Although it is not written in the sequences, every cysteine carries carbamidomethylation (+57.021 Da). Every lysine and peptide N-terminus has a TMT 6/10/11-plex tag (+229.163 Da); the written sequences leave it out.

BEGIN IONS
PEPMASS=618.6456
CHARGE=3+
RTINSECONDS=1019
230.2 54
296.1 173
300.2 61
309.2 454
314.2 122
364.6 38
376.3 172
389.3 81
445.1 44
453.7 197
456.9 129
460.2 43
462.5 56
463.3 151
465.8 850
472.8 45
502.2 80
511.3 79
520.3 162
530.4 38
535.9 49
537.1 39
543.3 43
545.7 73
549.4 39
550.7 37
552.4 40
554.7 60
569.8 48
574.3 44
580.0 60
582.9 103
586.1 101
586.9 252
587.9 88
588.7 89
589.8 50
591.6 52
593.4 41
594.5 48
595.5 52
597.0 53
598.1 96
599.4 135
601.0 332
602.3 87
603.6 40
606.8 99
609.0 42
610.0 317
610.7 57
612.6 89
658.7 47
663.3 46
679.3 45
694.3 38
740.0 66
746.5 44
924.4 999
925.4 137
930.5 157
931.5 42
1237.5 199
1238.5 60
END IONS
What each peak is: {"376.3": "y1", "463.3": "y2", "520.3": "y3", "309.2": "y4²⁺", "746.5": "y5", "930.5": "y7", "465.8": "y7²⁺", "530.4": "y8²⁺", "460.2": "b2", "694.3": "b4", "924.4": "b6", "511.3": "b7²⁺", "554.7": "b8²⁺", "1237.5": "b9", "599.4": "y4-H2O", "456.9": "y7-H2O²⁺", "453.7": "b6-H2O²⁺", "502.2": "b7-H2O²⁺", "612.6": "precursor-H2O³⁺", "925.4": "b6 iso1", "931.5": "y7 iso1", "1238.5": "b9 iso1"}
Sequence: ETSM[+15.9949]TEPSEPGSK
Reliability: very strong
Runners-up: none in contention
Elemental formula: C71[13C]8H130N16[15N]2O30S; Precursor mass error: +1.1 ppm; Intensity explained: 56%; Backbone bonds with an ion: 10 of 12; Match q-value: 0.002; Neutral mass: 1852.915 Da

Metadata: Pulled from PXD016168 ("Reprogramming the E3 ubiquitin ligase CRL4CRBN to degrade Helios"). The sample was prepared from Homo sapiens. Sample conditions: run type: fraction series; strain: Jurkat; material: cells; health: T-cell acute lymphoblastic leukemia cell line; time: 4 hours; tmt channels: vehicle (DMSO) x3, ALV1 1 µM, ALV2 1 µM; fraction: 4. Digest: trypsin. The fragmentation method was CID, and the measurements were made on Orbitrap Fusion Lumos. Fragment m/z values are accurate only to about 0.5.